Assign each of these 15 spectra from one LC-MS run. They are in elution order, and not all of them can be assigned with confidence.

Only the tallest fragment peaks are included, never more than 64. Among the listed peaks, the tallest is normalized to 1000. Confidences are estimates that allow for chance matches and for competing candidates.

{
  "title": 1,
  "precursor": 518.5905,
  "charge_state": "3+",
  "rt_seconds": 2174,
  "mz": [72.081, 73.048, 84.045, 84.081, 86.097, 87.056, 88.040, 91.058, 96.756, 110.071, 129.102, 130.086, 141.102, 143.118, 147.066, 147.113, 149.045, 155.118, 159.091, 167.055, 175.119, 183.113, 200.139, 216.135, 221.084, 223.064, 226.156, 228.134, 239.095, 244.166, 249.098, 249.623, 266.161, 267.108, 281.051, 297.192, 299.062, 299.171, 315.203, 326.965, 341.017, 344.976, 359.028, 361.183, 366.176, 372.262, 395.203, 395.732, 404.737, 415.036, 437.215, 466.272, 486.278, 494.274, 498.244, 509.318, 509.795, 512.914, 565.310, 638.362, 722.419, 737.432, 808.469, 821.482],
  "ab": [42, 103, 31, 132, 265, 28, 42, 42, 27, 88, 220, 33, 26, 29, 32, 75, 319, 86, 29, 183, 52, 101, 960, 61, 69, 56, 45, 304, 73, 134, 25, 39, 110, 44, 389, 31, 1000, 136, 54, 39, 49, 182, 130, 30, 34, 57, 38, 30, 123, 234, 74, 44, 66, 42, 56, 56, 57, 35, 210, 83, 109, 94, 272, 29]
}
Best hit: KRQEWEAQHADR (prob. 0.90)
Identified fragments: 84.081 is imm(K-NH3), 110.071 is imm(H), 498.244 is y_4, 175.119 is y_1, 88.040 is imm(D), 249.623 is y_4(2+), 512.914 is prec-NH3(3+), 84.045 is imm(E-H2O), 361.183 is y_3, 159.091 is imm(W)
Likely interfering peptide: NIAVEHKPK/2 at m/z 518.30, with 147.113 is y_1, 228.134 is b_2, 244.166 is y_2, 299.171 is b_3, 372.262 is y_3, 509.318 is y_4, 638.362 is y_5, 737.432 is y_6, 808.469 is y_7

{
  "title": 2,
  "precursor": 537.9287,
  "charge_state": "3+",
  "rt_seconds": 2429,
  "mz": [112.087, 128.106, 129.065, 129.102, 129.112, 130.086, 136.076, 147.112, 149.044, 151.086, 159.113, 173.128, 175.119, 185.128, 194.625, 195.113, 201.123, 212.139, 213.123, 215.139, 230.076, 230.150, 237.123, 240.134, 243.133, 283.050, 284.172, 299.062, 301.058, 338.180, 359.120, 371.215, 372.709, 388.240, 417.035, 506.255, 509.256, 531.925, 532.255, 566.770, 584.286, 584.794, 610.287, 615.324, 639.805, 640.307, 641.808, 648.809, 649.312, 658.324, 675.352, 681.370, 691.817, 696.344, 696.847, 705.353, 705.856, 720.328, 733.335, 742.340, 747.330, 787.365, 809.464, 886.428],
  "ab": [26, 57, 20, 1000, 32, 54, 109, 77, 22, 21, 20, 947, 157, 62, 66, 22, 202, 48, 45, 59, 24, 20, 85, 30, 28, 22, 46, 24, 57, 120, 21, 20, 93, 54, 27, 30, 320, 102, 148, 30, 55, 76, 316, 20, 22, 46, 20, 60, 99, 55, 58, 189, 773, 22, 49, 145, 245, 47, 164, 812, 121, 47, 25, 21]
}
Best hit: KTYSDNVESAEGRR (prob. 0.99)
Identified fragments: 742.340 is y_13(2+), 691.817 is y_12(2+), 509.256 is y_9(2+), 610.287 is y_11(2+), 733.335 is y_13-H2O(2+), 175.119 is y_1, 532.255 is prec-NH3(3+), 338.180 is y_6(2+), 136.076 is imm(Y), 531.925 is prec-H2O(3+), 194.625 is y_3(2+), 675.352 is y_6, 658.324 is y_6-NH3, 388.240 is y_3, 212.139 is b_2-H2O, 787.365 is y_7-NH3, 213.123 is b_2-NH3, 129.112 is imm(R), 566.770 is y_10(2+), 112.087 is imm(R-NH3), 230.076 is DN internal, 886.428 is y_8-NH3, 230.150 is b_2, 371.215 is y_3-NH3

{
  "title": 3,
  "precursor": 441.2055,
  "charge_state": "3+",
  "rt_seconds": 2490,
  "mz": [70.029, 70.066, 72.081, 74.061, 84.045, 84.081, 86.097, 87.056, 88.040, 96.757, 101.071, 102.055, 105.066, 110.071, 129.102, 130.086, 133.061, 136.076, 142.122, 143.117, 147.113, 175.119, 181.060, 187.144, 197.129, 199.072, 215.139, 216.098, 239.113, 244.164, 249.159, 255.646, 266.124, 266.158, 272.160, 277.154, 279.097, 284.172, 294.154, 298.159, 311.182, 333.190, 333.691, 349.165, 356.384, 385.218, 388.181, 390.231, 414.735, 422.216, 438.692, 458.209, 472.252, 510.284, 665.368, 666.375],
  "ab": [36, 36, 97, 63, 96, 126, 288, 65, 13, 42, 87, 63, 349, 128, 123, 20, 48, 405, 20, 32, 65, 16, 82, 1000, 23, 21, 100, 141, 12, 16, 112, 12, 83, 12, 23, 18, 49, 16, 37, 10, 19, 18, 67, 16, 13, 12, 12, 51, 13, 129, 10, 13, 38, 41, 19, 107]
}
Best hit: SQLYDENSTHK (prob. 0.99)
Identified fragments: 136.076 is imm(Y), 86.097 is imm(L/I), 216.098 is b_2, 110.071 is imm(H), 84.081 is imm(K-NH3), 129.102 is y_1-H2O, 84.045 is imm(E-H2O), 101.071 is imm(Q), 147.113 is y_1, 87.056 is imm(N), 102.055 is imm(E), 74.061 is y_1(2+), 472.252 is y_4, 199.072 is b_2-NH3, 130.086 is y_1-NH3, 349.165 is y_6-H2O(2+), 284.172 is y_2, 88.040 is imm(D), 385.218 is y_3

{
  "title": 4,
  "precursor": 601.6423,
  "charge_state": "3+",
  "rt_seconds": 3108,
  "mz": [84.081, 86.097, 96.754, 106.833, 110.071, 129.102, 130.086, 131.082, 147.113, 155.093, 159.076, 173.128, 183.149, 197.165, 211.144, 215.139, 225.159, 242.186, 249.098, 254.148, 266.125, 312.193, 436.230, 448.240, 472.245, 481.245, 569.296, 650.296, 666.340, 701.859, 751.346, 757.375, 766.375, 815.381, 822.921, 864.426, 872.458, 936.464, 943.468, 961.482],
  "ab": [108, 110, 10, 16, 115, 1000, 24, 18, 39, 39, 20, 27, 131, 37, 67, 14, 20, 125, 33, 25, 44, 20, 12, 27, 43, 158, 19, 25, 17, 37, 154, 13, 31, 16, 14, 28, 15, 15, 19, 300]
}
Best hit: ASLEAGEEIKEENQKK (prob. 0.90)
Identified fragments: 129.102 is y_1-H2O, 86.097 is imm(L/I), 84.081 is imm(K-NH3), 472.245 is b_5, 147.113 is y_1, 701.859 is y_12(2+), 766.375 is y_13(2+), 254.148 is b_3-H2O, 130.086 is y_1-NH3, 159.076 is b_2, 131.082 is a_2, 666.340 is y_11(2+), 822.921 is y_14(2+), 757.375 is y_6-H2O

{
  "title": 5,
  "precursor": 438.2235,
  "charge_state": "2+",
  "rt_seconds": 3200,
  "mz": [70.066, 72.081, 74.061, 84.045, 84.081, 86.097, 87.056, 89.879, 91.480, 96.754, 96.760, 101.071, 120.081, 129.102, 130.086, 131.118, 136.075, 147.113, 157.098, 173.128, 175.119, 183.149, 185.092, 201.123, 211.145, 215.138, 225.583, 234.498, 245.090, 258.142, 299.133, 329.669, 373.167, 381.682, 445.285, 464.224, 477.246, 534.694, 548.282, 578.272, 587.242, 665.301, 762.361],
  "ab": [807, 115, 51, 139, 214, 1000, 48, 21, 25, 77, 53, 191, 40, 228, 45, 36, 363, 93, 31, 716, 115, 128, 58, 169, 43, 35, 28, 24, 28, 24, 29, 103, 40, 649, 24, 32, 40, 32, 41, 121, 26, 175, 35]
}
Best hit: LPSNMSAR (prob. 0.98)
Identified fragments: 86.097 is imm(L/I), 70.066 is imm(P), 381.682 is y_7(2+), 665.301 is y_6, 183.149 is a_2, 578.272 is y_5, 175.119 is y_1, 185.092 is PS internal, 87.056 is imm(N), 211.145 is b_2, 373.167 is y_7-NH3(2+), 762.361 is y_7, 464.224 is y_4, 157.098 is PS-CO internal, 299.133 is PSN internal

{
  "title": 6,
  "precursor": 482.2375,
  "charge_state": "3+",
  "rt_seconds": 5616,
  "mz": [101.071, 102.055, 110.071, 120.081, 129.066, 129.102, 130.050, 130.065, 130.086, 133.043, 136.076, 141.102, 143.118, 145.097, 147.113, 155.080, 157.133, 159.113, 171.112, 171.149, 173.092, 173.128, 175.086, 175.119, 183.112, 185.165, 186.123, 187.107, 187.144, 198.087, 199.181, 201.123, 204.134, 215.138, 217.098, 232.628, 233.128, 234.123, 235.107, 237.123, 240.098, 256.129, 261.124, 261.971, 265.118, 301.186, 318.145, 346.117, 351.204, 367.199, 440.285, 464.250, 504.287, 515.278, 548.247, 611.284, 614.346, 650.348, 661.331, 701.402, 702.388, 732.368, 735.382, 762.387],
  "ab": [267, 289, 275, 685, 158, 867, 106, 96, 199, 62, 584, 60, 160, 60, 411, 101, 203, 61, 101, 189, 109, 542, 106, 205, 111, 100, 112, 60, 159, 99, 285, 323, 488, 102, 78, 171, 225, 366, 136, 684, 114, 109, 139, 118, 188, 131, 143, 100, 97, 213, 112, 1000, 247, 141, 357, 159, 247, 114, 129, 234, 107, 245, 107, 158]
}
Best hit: TYTATEQSVPYGK (prob. 0.99)
Identified fragments: 464.250 is y_4, 129.102 is y_1-H2O, 237.123 is a_2, 136.076 is imm(Y), 204.134 is y_2, 147.113 is y_1, 102.055 is imm(E), 101.071 is imm(Q), 367.199 is y_3, 130.086 is y_1-NH3, 265.118 is b_2, 232.628 is y_4(2+), 318.145 is PYG internal, 650.348 is y_6, 186.123 is y_2-H2O, 187.107 is y_2-NH3
Likely interfering peptide: KVASEVVAISC[Carbamidomethyl]GPK/3 at m/z 482.27, with 301.186 is y_3, 515.278 is b_5, 548.247 is y_5, 614.346 is b_6, 661.331 is y_6, 732.368 is y_7

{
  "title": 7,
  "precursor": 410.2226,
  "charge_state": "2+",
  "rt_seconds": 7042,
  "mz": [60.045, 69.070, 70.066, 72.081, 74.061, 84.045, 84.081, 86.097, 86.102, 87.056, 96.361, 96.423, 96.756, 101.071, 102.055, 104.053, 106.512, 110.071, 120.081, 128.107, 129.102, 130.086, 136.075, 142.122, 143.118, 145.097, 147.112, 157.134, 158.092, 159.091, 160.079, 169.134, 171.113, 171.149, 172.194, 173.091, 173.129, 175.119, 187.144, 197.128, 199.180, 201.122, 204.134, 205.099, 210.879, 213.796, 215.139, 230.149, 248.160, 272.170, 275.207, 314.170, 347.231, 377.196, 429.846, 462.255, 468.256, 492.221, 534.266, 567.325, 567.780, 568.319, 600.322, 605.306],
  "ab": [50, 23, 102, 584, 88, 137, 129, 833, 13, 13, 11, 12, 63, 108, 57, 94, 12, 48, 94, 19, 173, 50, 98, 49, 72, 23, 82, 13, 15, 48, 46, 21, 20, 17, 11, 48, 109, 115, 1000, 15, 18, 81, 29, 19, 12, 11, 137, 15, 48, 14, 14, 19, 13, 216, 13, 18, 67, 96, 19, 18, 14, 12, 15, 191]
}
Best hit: TIIDAMR (prob. 0.95)
Identified fragments: 187.144 is a_2, 86.097 is imm(L/I), 377.196 is y_3, 605.306 is y_5, 215.139 is b_2, 175.119 is y_1, 492.221 is y_4, 104.053 is imm(M), 74.061 is a_1, 158.092 is y_1-NH3, 197.128 is b_2-H2O
Likely interfering peptide: DRPVVVVDVTK/3 at m/z 409.58, with 147.112 is y_1, 248.160 is y_2, 347.231 is y_3, 462.255 is y_4, 468.256 is b_4, 567.325 is b_5

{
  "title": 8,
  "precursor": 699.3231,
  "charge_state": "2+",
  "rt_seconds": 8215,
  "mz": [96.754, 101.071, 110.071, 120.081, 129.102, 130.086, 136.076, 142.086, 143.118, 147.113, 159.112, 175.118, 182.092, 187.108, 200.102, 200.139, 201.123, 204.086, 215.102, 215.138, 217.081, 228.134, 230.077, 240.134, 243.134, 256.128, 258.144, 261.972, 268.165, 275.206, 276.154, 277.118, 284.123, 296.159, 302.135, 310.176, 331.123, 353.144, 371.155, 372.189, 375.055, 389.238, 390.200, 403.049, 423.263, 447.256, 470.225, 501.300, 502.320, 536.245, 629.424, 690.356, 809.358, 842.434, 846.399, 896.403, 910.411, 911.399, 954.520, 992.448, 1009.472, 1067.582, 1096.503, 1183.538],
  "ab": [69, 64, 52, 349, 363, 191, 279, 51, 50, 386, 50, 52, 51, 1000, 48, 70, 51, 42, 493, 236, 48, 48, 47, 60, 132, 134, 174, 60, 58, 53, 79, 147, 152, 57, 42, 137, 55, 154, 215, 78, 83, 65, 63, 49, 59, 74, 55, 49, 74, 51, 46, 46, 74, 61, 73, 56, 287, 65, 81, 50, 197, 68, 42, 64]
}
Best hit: DVSSVTSWM[Oxidation]QNK (prob. 0.99)
Identified fragments: 187.108 is a_2, 215.102 is b_2, 147.113 is y_1, 129.102 is y_1-H2O, 910.411 is y_7, 371.155 is b_4-H2O, 1009.472 is y_8, 130.086 is y_1-NH3, 284.123 is b_3-H2O, 372.189 is y_3-NH3, 809.358 is y_6, 1183.538 is y_10, 101.071 is imm(Q), 470.225 is b_5-H2O, 201.123 is VT internal, 536.245 is y_4, 992.448 is y_8-NH3, 302.135 is b_3, 1096.503 is y_9

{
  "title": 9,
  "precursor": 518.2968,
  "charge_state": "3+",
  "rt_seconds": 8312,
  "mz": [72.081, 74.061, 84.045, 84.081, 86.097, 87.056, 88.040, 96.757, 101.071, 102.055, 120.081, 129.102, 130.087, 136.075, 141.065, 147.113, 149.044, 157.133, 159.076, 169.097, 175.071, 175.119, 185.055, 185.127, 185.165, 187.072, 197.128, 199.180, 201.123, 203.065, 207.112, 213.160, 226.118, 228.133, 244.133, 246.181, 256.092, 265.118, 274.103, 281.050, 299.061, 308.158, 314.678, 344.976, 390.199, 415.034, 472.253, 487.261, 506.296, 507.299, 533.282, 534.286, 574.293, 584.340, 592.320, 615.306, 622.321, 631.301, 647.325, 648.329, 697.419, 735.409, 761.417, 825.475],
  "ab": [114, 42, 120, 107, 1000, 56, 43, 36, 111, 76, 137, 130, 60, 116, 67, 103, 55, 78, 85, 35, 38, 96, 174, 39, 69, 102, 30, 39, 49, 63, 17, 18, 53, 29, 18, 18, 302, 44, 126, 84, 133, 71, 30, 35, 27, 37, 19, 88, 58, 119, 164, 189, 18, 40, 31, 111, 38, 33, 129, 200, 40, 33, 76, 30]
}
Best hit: KGPSLTIQIPQENK (prob. 0.90)
Identified fragments: 86.097 is imm(L/I), 129.102 is y_1-H2O, 84.045 is imm(E-H2O), 615.306 is y_5, 101.071 is imm(Q), 84.081 is imm(K-NH3), 147.113 is y_1, 102.055 is imm(E), 308.158 is y_5(2+), 130.087 is y_1-NH3, 87.056 is imm(N), 74.061 is y_1(2+), 584.340 is b_6, 697.419 is b_7, 169.097 is b_2-NH3, 825.475 is b_8, 390.199 is y_3, 244.133 is y_2-NH3

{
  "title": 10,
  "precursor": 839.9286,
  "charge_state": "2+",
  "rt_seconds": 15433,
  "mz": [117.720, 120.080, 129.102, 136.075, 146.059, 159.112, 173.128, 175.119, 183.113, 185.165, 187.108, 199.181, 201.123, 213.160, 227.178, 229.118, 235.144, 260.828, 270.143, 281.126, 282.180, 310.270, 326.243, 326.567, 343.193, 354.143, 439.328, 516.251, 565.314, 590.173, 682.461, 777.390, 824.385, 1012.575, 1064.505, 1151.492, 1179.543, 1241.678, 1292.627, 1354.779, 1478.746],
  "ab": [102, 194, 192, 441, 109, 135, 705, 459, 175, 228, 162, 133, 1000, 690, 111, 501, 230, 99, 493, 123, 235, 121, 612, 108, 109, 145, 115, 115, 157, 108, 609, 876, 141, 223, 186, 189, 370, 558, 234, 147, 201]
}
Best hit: TVSVLEC[Carbamidomethyl]LPDNYIR (prob. 0.90)
Identified fragments: 201.123 is b_2, 777.390 is y_6, 173.128 is a_2, 270.143 is b_3-H2O, 175.119 is y_1, 136.075 is imm(Y), 1179.543 is y_9, 1292.627 is y_10, 183.113 is b_2-H2O, 187.108 is VS internal, 565.314 is y_4, 159.112 is VS-CO internal, 516.251 is LEC[Carbamidomethyl]L internal
Likely interfering peptide: IVIITQSQDPVIVVR/2 at m/z 840.51, with 213.160 is b_2, 326.243 is b_3, 439.328 is b_4, 682.461 is y_6, 1012.575 is y_9, 1241.678 is y_11

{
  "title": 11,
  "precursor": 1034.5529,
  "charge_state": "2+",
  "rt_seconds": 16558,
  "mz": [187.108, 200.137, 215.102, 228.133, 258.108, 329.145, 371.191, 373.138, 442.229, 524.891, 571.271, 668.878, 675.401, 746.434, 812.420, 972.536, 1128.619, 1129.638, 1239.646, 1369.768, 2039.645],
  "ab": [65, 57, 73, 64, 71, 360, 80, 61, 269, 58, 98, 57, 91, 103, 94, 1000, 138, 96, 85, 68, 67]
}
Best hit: DVNIEQLQGVPEAGVGTLTK (prob. 0.99)
Identified fragments: 972.536 is y_10, 329.145 is b_3, 442.229 is b_4, 1128.619 is y_12, 746.434 is y_8, 571.271 is b_5, 812.420 is b_7, 675.401 is y_7, 1239.646 is y_13-NH3, 371.191 is IEQ internal, 215.102 is b_2, 258.108 is EQ internal, 1369.768 is y_14, 187.108 is a_2, 228.133 is NI internal, 200.137 is NI-CO internal

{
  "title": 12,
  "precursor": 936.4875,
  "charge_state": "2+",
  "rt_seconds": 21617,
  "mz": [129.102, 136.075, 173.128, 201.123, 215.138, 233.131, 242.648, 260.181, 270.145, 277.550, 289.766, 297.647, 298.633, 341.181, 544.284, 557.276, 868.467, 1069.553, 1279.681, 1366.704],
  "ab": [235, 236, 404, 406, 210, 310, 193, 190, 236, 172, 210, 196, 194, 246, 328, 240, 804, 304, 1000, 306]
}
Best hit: SLSAFSPISNPINGPWGK (prob. 0.90)
Identified fragments: 1279.681 is y_12, 868.467 is y_8, 201.123 is b_2, 173.128 is a_2, 544.284 is y_5, 1366.704 is y_13, 1069.553 is y_10, 341.181 is b_4-H2O, 270.145 is b_3-H2O, 129.102 is y_1-H2O

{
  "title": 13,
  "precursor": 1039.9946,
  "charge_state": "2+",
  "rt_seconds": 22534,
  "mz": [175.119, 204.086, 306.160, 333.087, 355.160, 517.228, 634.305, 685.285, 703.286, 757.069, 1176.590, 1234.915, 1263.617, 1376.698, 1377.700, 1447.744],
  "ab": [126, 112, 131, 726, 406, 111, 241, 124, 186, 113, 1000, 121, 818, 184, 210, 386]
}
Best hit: DGC[Carbamidomethyl]IWALSPGFQLSGDEVK (prob. 0.90)
Identified fragments: 1176.590 is y_11, 1263.617 is y_12, 333.087 is b_3, 1447.744 is y_14, 634.305 is y_6, 1377.700 is y_13 M+1, 703.286 is b_6, 1376.698 is y_13, 685.285 is b_6-H2O

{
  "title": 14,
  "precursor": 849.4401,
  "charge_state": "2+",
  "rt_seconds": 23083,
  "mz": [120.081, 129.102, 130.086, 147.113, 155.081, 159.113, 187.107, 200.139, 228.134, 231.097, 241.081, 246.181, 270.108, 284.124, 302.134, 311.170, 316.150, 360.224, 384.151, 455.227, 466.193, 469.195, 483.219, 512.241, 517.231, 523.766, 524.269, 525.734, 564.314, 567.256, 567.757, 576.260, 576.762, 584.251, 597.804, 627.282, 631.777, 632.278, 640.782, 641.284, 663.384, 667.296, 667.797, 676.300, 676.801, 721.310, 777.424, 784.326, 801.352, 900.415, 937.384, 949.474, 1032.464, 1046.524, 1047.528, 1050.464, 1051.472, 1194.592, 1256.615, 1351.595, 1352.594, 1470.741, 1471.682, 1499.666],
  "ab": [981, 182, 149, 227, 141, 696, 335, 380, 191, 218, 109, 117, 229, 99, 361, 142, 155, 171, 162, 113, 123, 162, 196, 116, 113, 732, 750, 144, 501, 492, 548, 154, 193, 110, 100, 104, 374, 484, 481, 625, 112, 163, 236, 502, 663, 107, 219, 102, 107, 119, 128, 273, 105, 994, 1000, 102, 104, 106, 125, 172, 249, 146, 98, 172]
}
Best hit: NITLTDDIFGGKFEK (prob. 0.60) or other (prob. 0.40)
Identified fragments: 120.081 is imm(F), 200.139 is a_2, 147.113 is y_1, 228.134 is b_2, 129.102 is y_1-H2O, 130.086 is y_1-NH3, 1470.741 is y_13, 311.170 is b_3-H2O, 1256.615 is y_11
Likely interfering peptide: SVEMHHESLTEAFPGDNVGFNVK/3 at m/z 848.73, with 187.107 is b_2, 246.181 is y_2, 316.150 is b_3, 360.224 is y_3, 564.314 is y_5, 584.251 is b_5, 663.384 is y_6, 721.310 is b_6, 777.424 is y_7, 937.384 is b_8, 949.474 is y_9, 1046.524 is y_10, 1050.464 is b_9, 1351.595 is b_12

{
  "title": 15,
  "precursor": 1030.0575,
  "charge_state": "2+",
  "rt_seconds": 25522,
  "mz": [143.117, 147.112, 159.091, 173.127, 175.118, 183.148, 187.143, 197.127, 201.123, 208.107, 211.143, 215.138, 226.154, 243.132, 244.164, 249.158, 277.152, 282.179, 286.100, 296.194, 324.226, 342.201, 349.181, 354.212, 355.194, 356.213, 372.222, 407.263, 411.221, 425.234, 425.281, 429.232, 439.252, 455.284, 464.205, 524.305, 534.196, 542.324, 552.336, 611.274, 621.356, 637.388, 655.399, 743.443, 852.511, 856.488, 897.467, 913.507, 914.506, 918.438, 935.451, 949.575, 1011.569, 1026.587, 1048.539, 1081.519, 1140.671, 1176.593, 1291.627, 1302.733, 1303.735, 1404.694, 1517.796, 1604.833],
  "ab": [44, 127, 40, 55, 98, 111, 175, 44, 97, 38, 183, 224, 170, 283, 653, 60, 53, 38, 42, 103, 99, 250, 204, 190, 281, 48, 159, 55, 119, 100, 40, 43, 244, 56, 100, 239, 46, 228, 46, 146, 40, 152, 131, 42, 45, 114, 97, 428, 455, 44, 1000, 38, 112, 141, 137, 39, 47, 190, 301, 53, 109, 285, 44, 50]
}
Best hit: ELVLSLLDQLPNLFDSSR (prob. 0.98)
Identified fragments: 935.451 is y_8, 1291.627 is y_11, 1404.694 is y_12, 243.132 is b_2, 342.201 is b_3, 524.305 is b_5-H2O, 215.138 is a_2, 349.181 is y_3, 1176.593 is y_10, 211.143 is LP internal, 637.388 is b_6-H2O, 611.274 is y_5, 1048.539 is y_9, 655.399 is b_6, 1011.569 is b_9, 183.148 is LP-CO internal, 464.205 is y_4, 175.118 is y_1, 201.123 is LS internal, 455.284 is b_4, 173.127 is LS-CO internal, 1604.833 is y_14, 918.438 is y_8-NH3, 1517.796 is y_13, 429.232 is SLLD internal

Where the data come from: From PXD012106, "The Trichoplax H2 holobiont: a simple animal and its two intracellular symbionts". Sampled organism(s): Trichoplax sp. H2. Experimental condition: material: whole animals. Protein digestion was performed with trypsin. Fragment spectra were generated by HCD and measured on Q Exactive.